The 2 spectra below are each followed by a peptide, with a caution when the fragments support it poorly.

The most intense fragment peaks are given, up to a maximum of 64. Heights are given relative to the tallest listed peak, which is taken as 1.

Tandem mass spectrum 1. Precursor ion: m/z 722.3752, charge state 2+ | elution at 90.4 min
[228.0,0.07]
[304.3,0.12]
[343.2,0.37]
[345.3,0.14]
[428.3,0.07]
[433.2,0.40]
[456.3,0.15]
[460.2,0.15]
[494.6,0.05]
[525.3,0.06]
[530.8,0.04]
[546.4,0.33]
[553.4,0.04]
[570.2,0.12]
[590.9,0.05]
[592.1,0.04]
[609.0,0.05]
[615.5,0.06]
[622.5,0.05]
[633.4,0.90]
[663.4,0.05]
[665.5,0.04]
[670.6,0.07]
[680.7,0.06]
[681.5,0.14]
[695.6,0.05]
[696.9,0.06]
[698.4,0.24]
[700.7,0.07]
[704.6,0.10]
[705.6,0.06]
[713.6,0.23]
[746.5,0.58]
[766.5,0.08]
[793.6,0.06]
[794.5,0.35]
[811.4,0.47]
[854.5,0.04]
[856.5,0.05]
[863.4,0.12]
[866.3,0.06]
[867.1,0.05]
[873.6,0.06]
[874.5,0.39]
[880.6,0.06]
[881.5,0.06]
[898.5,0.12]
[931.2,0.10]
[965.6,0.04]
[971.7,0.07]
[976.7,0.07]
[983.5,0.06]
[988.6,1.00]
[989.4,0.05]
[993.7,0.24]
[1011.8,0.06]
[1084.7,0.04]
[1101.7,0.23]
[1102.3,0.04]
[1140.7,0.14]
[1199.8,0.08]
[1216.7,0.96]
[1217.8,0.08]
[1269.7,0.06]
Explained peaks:
304.3: y2+ +ER
433.2: y3+ +E
546.4: y4+ +L
633.4: y5+ +S
746.5: y6+ +L
874.5: y7+ +Q
988.6: y8+ +N
1101.7: y9+ +I
1216.7: y10+ +D
609.0: y10++
665.5: y11++ +L
343.2: b3+ +(cam)-GLD
456.3: b4+ +I
570.2: b5+ +N
698.4: b6+ +Q
811.4: b7+ +L
898.5: b8+ +S
1140.7: b10+ +LE
1269.7: b11+ +E
856.5: y7-H2O+
1084.7: y9-NH3+
553.4: b5-NH3+
681.5: b6-NH3+
793.6: b7-H2O+
794.5: b7-NH3+
880.6: b8-H2O+
993.7: b9-H2O+
428.3: a4+
713.6: precursor-H2O++
989.4: y8+ 13C
1217.8: y10+ 13C
Proposed peptide: (cam)-GLDINQLSLEER, fair, 80%

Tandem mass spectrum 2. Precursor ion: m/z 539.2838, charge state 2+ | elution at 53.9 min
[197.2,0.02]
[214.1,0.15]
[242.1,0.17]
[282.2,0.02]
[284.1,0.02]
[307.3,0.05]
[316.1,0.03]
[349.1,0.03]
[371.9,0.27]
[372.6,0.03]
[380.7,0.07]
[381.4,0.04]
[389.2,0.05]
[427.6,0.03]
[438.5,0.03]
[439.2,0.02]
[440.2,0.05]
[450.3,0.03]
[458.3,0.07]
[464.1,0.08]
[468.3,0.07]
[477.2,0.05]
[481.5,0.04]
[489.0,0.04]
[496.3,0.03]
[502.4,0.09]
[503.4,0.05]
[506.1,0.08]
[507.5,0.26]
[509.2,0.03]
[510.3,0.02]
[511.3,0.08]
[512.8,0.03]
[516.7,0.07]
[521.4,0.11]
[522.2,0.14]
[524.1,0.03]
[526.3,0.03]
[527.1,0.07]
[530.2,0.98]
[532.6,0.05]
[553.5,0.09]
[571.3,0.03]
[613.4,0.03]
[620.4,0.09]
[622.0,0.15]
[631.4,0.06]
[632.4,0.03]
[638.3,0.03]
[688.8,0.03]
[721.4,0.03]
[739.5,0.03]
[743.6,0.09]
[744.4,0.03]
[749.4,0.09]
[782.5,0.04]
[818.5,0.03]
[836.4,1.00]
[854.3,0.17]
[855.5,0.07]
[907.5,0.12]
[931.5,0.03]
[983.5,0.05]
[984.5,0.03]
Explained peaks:
349.1: y3+ +AMK
450.3: y4+ +T
620.4: y6+ +LG
749.4: y7+ +E
836.4: y8+ +S
907.5: y9+ +A
242.1: b2+ +(cam)-LA
458.3: b4+ +SE
571.3: b5+ +L
931.5: b9+
440.2: b4-H2O+
782.5: b8-H2O+
214.1: a2+
530.2: precursor-H2O++
Proposed peptide: (cam)-LASELGTAMK, fair, 80%

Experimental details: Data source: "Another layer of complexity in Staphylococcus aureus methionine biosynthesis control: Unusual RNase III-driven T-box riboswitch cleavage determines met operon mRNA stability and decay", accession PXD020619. This one is from Staphylococcus aureus subsp. aureus str. Newman. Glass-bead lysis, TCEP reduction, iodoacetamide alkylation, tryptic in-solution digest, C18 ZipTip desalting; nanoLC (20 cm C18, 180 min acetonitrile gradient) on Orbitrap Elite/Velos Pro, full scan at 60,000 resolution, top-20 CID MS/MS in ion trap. Conditions of this sample: strain: Newman; material: cells; medium: chemically defined medium without methionine; treatment: methionine addition after methionine deprivation; dose: 10 mM methionine; time: 240 min after methionine addition; method: Orbitrap Elite, label-free. The proteins had been digested by trypsin. The spectra were recorded with CID fragmentation. Low-resolution MS/MS; allow 0.5 m/z on fragment masses.